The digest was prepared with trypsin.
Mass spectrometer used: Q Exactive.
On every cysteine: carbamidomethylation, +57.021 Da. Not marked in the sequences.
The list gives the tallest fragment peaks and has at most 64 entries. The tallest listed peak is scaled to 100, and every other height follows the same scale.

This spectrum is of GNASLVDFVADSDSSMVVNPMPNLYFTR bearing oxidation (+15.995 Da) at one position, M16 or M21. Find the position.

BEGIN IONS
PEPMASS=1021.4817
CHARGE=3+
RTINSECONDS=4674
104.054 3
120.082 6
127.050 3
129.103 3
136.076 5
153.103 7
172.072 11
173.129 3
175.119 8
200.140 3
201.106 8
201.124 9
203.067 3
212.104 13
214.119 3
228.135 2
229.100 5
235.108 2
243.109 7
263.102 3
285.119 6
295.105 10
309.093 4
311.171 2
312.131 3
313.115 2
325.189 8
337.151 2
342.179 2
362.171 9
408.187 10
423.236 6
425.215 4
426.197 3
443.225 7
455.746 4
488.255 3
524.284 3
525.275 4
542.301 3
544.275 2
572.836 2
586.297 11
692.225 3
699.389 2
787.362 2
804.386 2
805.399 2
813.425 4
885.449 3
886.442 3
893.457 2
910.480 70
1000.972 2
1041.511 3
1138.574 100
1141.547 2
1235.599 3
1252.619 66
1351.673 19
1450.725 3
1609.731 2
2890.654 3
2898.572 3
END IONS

The modification resides on M16; written in full, GNASLVDFVADSDSSM[Oxidation]VVNPMPNLYFTR. The fragment evidence, y9 at 1138.574, y10 at 1252.619 and y11 at 1351.673, agrees with M16 but not with M21.

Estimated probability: 99%
Matched peaks: y9 (1138.574), y7 (910.480), y10 (1252.619), y11 (1351.673), int(NP) (212.104), y4 (586.297), b2 (172.072), int(SL) (201.124), int(VDF) (362.171), y1 (175.119), int(PNL) (325.189), int(PM-28) (201.106), b5 (443.225), b3 (243.109), F immonium (120.082), y3 (423.236), int(PM) (229.100), Y immonium (136.076), b5-18 (425.215), y7^2+ (455.746), y6 (813.425), b6-17 (525.275), b4-18 (312.131), b5-17 (426.197), b6 (542.301), int(SL-28) (173.129), int(DF) (263.102), int(PNLY) (488.255), int(VN) (214.119), b6-18 (524.284), y15^2+ (886.442), y12 (1450.725), b9-18 (885.449), M immonium (104.054), int(DS) (203.067), y10-17 (1235.599), y8 (1041.511), int(NL-28) (200.140), int(DF-28) (235.108), y5 (699.389), b8-17 (787.362), int(VNP) (311.171), y7-17 (893.457), b4-17 (313.115), b8 (804.386), int(NL) (228.135)